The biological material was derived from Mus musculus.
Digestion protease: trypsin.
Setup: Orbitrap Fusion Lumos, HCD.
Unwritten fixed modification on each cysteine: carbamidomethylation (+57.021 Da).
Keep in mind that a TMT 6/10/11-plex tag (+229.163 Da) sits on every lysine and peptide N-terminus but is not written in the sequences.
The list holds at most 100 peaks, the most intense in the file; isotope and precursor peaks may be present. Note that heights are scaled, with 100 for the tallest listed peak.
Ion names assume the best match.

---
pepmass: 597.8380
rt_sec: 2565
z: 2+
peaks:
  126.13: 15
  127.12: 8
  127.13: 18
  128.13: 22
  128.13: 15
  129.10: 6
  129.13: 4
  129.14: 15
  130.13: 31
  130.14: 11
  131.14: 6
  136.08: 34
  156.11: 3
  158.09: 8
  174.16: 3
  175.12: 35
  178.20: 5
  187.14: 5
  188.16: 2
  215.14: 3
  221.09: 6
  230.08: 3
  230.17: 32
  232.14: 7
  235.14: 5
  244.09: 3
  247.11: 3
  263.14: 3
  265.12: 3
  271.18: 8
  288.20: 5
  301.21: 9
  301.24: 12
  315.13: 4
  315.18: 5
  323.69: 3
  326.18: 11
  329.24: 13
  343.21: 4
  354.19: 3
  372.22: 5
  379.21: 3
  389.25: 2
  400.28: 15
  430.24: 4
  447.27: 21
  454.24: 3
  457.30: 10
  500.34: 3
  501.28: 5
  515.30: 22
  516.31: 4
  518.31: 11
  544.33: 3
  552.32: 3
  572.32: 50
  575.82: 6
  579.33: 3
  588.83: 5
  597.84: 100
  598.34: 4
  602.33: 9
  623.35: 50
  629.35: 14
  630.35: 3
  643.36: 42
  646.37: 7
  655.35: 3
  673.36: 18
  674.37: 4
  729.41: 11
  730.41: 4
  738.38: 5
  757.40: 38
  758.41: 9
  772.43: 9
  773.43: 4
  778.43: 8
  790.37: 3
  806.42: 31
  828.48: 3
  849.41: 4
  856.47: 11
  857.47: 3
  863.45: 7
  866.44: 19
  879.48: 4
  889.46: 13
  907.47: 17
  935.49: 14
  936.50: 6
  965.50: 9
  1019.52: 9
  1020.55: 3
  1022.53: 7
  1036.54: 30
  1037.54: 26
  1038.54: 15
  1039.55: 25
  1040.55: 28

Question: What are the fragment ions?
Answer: reporter ion at 126.13 | reporter ion at 127.12 | reporter ion at 127.13 | reporter ion at 128.13 | reporter ion at 128.13 | reporter ion at 129.13 | reporter ion at 129.14 | reporter ion at 130.13 | reporter ion at 130.14 | reporter ion at 131.14 | Y immonium at 136.08 | y1-NH3+ at 158.09 | y1+ at 175.12 | int. TL-CO at 187.14 | int. TL at 215.14 | tag ion at 230.17 | int. QD at 244.09 | int. YT-H2O at 247.11 | int. YT at 265.12 | y2-NH3+ at 271.18 | y2+ at 288.20 | a1+ at 301.24 | int. QDA at 315.13 | b1+ at 329.24 | y3-NH3+ at 372.22 | y3+ at 389.25 | b2+ at 457.30 | a3+ at 544.33 | y4+ at 552.32 | b3+ at 572.32 | prec-H2O++ at 588.83 | prec++ at 597.84 | prec++ 13C at 598.34 | y5+ at 623.35 | b4+ at 643.36 | y6+ at 738.38 | a5+ at 778.43 | b5+ at 806.42 | y7-NH3+ at 849.41 | y7+ at 866.44 | a6+ at 879.48 | b6-H2O+ at 889.46 | b6+ at 907.47

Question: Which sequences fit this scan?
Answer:
  VQDAYTLR (0.99)